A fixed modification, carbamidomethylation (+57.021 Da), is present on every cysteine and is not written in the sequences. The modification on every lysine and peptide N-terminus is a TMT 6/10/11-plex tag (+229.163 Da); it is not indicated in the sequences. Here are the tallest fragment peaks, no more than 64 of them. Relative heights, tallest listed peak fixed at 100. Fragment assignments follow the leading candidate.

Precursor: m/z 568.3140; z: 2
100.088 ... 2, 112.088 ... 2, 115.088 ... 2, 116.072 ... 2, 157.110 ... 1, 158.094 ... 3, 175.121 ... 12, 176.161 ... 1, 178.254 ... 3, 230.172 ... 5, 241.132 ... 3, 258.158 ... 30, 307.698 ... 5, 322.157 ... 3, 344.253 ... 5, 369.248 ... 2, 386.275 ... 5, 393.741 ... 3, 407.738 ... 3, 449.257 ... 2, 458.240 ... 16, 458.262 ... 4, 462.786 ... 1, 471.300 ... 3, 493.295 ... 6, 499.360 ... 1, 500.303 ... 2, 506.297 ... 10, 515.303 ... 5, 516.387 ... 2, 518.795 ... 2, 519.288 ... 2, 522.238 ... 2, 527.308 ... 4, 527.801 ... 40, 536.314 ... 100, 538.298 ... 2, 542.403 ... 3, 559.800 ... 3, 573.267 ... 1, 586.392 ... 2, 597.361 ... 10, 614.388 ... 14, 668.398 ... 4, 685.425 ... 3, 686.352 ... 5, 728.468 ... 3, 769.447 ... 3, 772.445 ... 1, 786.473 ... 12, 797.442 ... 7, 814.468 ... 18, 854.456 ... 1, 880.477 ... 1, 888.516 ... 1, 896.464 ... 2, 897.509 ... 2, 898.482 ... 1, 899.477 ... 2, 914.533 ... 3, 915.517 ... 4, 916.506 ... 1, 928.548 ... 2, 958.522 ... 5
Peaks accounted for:
* 175.12 = y1
* 322.16 = y2
* 522.24 = y4
* 386.28 = b1
* 499.36 = b2
* 614.39 = b3
* 685.43 = b4
* 814.47 = b5
* 407.74 = b5^2+
* 157.11 = y1-H2O
* 158.09 = y1-NH3
* 258.16 = y2-CH4SO
* 458.24 = y4-CH4SO
* 573.27 = y5-CH4SO
* 686.35 = y6-CH4SO
* 597.36 = b3-NH3
* 668.40 = b4-NH3
* 797.44 = b5-NH3
* 897.51 = b6-CH4SO
* 586.39 = a3
* 786.47 = a5
* 536.31 = p-CH4SO^2+
* 559.80 = p-NH3^2+
* 112.09 = imm. R-NH3
* 230.17 = whole tag
Peptide candidates:
1. RLDAEM[Oxidation]R (prob. 99%)
Mods: oxidation on M6
Chemical formula: C43[13C]4H83N14[15N]O15S
Calculated mass: 1134.6018 Da
Mass error: +10.2 ppm
Explained intensity: 64%
Bonds covered: 6 of 6
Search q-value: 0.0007
Taxon: Desulfitobacterium hafniense

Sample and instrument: The analysed material came from Desulfitobacterium hafniense DCB-2. Digestion of the proteins employed trypsin. The mass spectrometer used was Orbitrap Fusion Lumos, with HCD as the fragmentation method.